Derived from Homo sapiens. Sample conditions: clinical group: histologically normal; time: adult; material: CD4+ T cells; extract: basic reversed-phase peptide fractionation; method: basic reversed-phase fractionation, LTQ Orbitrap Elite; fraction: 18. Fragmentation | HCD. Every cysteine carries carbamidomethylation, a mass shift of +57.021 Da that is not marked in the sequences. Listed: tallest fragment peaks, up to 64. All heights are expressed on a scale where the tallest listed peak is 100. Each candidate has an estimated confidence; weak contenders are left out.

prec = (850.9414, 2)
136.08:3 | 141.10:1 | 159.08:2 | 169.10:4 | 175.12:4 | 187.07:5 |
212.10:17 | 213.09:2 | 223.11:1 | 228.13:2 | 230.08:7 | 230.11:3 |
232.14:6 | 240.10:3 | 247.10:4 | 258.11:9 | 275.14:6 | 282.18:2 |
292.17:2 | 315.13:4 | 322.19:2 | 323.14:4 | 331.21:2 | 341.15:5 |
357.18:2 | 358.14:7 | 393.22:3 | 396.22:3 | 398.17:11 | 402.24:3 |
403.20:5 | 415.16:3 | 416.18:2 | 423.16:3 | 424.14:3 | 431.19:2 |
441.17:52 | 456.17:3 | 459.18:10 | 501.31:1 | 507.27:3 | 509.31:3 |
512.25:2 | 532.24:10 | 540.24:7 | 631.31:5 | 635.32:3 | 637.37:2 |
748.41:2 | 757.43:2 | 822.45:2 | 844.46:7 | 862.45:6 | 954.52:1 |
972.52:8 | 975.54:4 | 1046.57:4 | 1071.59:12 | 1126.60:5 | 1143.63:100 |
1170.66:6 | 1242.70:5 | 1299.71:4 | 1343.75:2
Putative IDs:
1) (+43.01)-GEQTVPALNLQNAFR (confidence 99%)
Elemental formula: C73H117N23O24
Precursor error: +2.4 ppm
Bonds covered: 13 of 14
Species: Homo sapiens
Observed mass: 1699.868 Da
Residues whose order the peaks leave open: G1-E2
Peak labels: 1143.63 y10; 441.17 b4-H2O; 212.10 int(QT-H2O); 459.18 b4; 258.11 int(EQ); 358.14 b3; 540.24 b5-H2O; 230.08 b2; 862.45 y7; 1242.70 y11; 1126.60 y10-NH3; 975.54 y8; 175.12 y1; 169.10 int(PA); 1046.57 y9; 509.31 int(PALNL); 240.10 int(EQ-H2O); 230.11 int(QT); 507.27 y4; 635.32 y5; 396.22 int(PALN); 393.22 y3; 228.13 int(LN); 322.19 y2; 1343.75 y12; 637.37 int(PALNLQ); 282.18 int(PAL); 748.41 y6; 431.19 a4; 141.10 int(PA-CO)